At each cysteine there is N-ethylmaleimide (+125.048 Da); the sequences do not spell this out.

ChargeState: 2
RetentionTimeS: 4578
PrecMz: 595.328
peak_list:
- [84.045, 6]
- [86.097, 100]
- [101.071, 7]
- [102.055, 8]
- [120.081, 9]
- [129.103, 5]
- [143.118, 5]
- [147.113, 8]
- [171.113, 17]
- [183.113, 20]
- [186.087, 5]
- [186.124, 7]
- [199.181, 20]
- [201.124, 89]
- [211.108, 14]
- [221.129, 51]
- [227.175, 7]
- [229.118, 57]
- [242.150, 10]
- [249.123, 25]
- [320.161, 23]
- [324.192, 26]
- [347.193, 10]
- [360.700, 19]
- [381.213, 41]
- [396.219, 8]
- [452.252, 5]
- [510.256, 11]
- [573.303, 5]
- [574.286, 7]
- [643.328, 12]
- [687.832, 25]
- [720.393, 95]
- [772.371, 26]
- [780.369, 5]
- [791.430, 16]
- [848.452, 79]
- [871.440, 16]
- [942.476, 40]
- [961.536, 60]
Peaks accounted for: 86.097: immonium L/I, 720.393: y6, 201.124: a2, 848.452: y8, 961.536: y9, 229.118: b2, 381.213: b4-H2O, 324.192: b3-H2O, 360.700: y6++, 171.113: internal-LG, 791.430: y7, 211.108: b2-H2O, 510.256: y4, 242.150: internal-LGA, 347.193: y3, 396.219: y7++, 147.113: y1, 102.055: a1, 574.286: internal-PLYAE, 84.045: immonium E-H2O, 452.252: b5-H2O, 129.103: y1-H2O, 143.118: internal-LG-CO
Top candidate: EVLGAPLYAEK [confident]
Backbone bonds with an ion: 7 of 10; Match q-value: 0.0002; Observed mass: 1188.641 Da

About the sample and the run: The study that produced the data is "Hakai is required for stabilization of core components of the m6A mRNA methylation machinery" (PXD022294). The material is from Drosophila melanogaster. Sample conditions: strain: S2R+; material: cells; silac mix: Hakai knockdown (heavy) vs lacZ control knockdown (light), forward. Protein digestion was performed with trypsin. Which instrument and fragmentation? Q Exactive Plus and HCD.